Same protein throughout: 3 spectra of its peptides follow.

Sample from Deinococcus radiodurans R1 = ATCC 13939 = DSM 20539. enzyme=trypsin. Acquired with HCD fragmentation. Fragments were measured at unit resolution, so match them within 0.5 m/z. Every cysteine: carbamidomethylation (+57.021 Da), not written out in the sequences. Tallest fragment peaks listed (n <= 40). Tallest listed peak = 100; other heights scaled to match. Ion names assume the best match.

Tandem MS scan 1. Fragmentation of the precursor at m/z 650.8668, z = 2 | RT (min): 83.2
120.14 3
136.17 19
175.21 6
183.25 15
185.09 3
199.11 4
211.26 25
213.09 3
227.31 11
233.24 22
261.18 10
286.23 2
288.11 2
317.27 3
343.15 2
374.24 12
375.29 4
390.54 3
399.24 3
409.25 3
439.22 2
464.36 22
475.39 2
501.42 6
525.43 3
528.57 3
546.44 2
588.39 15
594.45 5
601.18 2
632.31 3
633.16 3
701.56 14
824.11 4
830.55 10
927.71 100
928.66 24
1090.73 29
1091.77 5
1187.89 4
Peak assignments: imm. Y (136.17), y1 (175.21), a2 (183.25), b2 (211.26), y3 (317.27), b3 (374.24), y9++ (464.36), y5 (501.42), y6 (588.39), y11++ (594.45), y7 (701.56), y8 (830.55), y9 (927.71), y9 iso1 (928.66), y10 (1090.73), y10 iso1 (1091.77)
Best candidate: LPYPELSALAAR
Match probability: 99%

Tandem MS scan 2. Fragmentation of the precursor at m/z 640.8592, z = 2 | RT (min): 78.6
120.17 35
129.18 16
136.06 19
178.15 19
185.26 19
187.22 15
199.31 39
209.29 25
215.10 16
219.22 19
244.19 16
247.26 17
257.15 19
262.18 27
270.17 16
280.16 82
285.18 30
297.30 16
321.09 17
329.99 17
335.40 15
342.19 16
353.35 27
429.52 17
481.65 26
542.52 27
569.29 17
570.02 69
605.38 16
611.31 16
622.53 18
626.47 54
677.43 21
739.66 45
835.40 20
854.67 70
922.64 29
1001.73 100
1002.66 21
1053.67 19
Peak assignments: imm. F (120.17), b3-H2O (262.18), b3 (280.16), b5 (542.52), y10++ (570.02), y11++ (605.38), y6 (626.47), y7 (739.66), y8 (854.67), b9 (922.64), y9 (1001.73), y9 iso1 (1002.66)
Best candidate: AAHFDLGPLLAR
Match probability: 99%

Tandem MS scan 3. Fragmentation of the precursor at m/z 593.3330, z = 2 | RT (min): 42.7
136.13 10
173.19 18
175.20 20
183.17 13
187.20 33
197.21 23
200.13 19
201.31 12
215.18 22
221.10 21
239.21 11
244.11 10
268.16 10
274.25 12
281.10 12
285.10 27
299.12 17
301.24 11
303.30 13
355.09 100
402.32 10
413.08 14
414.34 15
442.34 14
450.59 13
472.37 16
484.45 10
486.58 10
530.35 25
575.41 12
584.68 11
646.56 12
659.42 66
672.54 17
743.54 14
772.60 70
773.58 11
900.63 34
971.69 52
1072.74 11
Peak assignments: y1 (175.20), a2 (187.20), b2-H2O (197.21), b2 (215.18), b3-H2O (268.16), y2 (274.25), y3 (402.32), b4 (414.34), y8++ (486.58), y4 (530.35), parent-H2O++ (584.68), y5 (659.42), y6 (772.60), y6 iso1 (773.58), y7 (900.63), y8 (971.69), y9 (1072.74)
Best candidate: LTAQIEQQVR
Match probability: 99%

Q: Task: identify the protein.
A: DUF4403 family protein (DR_2599, Q9RR95).

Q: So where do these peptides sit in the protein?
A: LTAQIEQQVR (187-196), LPYPELSALAAR (292-303), AAHFDLGPLLAR (403-414).

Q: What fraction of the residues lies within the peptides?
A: In residues: 34 of 481, or 7%.